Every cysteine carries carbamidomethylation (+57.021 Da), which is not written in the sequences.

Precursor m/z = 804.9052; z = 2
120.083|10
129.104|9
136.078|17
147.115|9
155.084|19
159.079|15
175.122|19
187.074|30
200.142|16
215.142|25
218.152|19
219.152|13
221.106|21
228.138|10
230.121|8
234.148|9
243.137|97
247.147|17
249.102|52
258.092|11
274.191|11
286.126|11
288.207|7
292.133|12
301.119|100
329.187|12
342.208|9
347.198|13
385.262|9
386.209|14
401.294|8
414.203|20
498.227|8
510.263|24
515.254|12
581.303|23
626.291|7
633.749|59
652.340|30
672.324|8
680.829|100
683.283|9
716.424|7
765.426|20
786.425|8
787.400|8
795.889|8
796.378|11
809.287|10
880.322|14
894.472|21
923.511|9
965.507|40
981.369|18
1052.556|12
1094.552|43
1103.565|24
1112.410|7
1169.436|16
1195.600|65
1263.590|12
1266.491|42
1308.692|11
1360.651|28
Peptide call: DANLTEAEIAAYEAK
Confidence: 99%
PTMs: none | Elemental formula: C69H109N17O27 | Bonds covered: 13 of 14 | Protein match: Glutamate--tRNA ligase (gltX, A0A1D2LJ95) | Location: 138-152
Ion assignments: 129.10: y1-H2O; 136.08: Imm-Y; 147.12: y1; 159.08: a2; 187.07: b2; 200.14: y2-H2O; 215.14: int. LT; 218.15: y2; 228.14: int. NL; 243.14: int. EI; 301.12: b3; 329.19: y3-H2O; 347.20: y3; 386.21: a4; 414.20: b4; 498.23: b5-NH3; 510.26: y4; 515.25: b5; 581.30: y5; 626.29: b6-H2O; 652.34: y6; 765.43: y7; 894.47: y8; 965.51: y9; 1094.55: y10; 1195.60: y11; 1308.69: y12

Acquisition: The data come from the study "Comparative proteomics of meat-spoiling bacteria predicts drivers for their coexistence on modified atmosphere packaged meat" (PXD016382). Sample conditions: material: bacterial cells; medium: meat simulation medium; time: exponential growth phase. The sample was digested using trypsin. Note that the data were acquired on Q Exactive HF-X with HCD fragmentation.